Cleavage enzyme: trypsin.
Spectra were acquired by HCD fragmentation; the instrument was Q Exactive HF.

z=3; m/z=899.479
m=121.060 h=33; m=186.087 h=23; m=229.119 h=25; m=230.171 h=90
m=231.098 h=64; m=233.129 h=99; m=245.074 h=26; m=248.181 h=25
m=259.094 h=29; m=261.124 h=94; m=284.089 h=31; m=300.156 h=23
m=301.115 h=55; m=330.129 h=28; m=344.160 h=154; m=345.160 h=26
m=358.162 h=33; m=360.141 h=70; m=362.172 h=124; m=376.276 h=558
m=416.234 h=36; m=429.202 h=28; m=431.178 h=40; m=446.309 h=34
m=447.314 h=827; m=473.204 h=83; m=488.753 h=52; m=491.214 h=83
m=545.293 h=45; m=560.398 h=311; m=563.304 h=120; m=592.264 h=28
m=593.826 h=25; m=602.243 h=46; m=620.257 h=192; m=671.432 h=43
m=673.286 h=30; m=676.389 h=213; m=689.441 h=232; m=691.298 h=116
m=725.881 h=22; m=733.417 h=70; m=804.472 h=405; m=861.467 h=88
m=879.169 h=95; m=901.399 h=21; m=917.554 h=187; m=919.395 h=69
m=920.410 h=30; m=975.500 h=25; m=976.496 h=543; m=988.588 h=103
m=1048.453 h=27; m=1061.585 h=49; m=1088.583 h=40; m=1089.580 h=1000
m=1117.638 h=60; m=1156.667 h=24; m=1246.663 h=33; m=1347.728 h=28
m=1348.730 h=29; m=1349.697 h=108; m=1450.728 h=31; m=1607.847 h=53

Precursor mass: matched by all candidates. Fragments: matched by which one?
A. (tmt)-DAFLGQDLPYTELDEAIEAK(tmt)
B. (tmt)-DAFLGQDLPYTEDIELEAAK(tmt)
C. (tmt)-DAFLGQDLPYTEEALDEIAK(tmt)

C ((tmt)-DAFLGQDLPYTEEALDEIAK(tmt)). Number of matched b and y ions: 16 for A, 15 for B and 20 for C.

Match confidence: confident
Ion assignments: 376.276: y1 | 447.314: y2 | 560.398: y3 | 689.441: y4 | 804.472: y5 | 917.554: y6 | 988.588: y7 | 1117.638: y8 | 1246.663: y9 | 1347.728: y10 | 1607.847: y12 | 416.234: b2 | 563.304: b3 | 676.389: b4 | 733.417: b5 | 861.467: b6 | 976.496: b7 | 1089.580: b8 | 1349.697: b10 | 1450.728: b11 | 671.432: y4-H2O | 545.293: b3-H2O | 1061.585: a8 | 186.087: int GQ | 229.119: int DL | 231.098: int TE | 233.129: int PY-CO | 259.094: int EE | 261.124: int PY | 300.156: int ALD | 301.115: int GQD | 330.129: int EEA | 344.160: int PYT-H2O | 358.162: int LDE | 360.141: int TEE | 362.172: int PYT | 429.202: int EALD | 431.178: int TEEA | 491.214: int PYTE | 620.257: int PYTEE | 691.298: int PYTEEA | 230.171: whole tag | 1348.730: y10 isotope